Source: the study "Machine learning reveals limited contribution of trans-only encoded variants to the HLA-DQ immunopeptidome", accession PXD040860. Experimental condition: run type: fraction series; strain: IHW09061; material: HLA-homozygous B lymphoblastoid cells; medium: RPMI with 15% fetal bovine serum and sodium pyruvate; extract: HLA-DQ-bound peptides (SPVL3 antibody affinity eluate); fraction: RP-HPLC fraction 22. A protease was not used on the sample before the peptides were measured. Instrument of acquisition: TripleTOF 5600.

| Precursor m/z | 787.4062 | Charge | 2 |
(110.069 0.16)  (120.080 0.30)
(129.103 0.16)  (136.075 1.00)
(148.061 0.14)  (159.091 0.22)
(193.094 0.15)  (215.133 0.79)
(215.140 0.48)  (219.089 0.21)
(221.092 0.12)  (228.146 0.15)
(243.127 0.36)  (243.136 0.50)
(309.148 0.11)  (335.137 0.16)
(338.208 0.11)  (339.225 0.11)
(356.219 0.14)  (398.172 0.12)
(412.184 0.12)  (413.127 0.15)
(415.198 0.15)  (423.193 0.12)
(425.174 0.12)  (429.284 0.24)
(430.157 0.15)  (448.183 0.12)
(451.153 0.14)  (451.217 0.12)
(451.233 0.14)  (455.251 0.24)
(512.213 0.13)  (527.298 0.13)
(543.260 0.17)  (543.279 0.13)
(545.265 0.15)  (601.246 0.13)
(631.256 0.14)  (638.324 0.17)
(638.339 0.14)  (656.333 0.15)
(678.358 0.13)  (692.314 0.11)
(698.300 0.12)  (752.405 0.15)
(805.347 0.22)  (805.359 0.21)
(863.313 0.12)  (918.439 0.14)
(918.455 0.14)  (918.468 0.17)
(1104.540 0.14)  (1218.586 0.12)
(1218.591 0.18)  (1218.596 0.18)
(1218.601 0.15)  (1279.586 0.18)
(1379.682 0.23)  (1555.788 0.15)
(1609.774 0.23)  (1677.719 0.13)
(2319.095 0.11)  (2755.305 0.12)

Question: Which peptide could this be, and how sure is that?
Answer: EIINWLDKNQTAE (prob. 0.99)

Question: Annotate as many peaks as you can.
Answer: 148.061 = y1, 159.091 = imm W, 215.140 = a2, 243.136 = b2, 338.208 = b3-H2O, 356.219 = b3, 415.198 = int(WLD), 451.217 = y8-NH3++, 527.298 = int(IINW), 638.324 = b5-H2O, 656.333 = b5, 678.358 = b11++, 752.405 = b6-NH3, 805.359 = y7, 918.455 = y8, 1104.540 = y9, 1218.586 = y10

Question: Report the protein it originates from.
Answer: Heat shock cognate 71 kDa protein (HSPA8, P11142), residues 576 to 588.

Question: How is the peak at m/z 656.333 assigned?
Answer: m/z 656.333 is b5: the first 5 residues (EIINW), charge 1+.

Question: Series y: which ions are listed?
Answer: y1, y7, y8, y9 and y10.

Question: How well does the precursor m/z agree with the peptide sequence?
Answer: Referenced to the computed m/z of 787.3965, the error is +12.4 ppm.